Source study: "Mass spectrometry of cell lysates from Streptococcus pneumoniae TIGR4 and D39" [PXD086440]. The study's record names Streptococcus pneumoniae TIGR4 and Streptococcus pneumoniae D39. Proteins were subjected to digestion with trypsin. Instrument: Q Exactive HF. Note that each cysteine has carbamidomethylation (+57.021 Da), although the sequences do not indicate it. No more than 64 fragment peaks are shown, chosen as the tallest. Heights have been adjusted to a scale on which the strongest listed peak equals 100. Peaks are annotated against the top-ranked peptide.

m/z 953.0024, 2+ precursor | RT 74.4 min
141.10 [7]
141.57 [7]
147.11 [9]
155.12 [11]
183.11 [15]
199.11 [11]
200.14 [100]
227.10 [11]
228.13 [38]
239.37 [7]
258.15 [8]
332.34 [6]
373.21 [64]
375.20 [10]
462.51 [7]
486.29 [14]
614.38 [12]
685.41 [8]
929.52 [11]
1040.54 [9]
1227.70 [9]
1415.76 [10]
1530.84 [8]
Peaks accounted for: 147.11 [y1 +K], 373.21 [y3 +PE], 486.29 [y4 +L], 614.38 [y5 +K], 929.52 [y8 +SLD], 1227.70 [y11 +GIQ], 1415.76 [y13 +ST], 228.13 [b2 +NI], 375.20 [b3 +F], 258.15 [y2-18], 200.14 [a2], 227.10 [PE internal]
Putative IDs:
1. NIFDSTGIQSLDKLPEK, 0.99
PTMs: none
Calculated mass: 1903.9891 Da
Precursor error: +0.6 ppm
From protein: Oxidoreductase, pyridine nucleotide-disulfide, class I (SP_1588, A0A0H2UQW7)
Location: 143-159
Species: Streptococcus pneumoniae
Observed mass: 1903.990 Da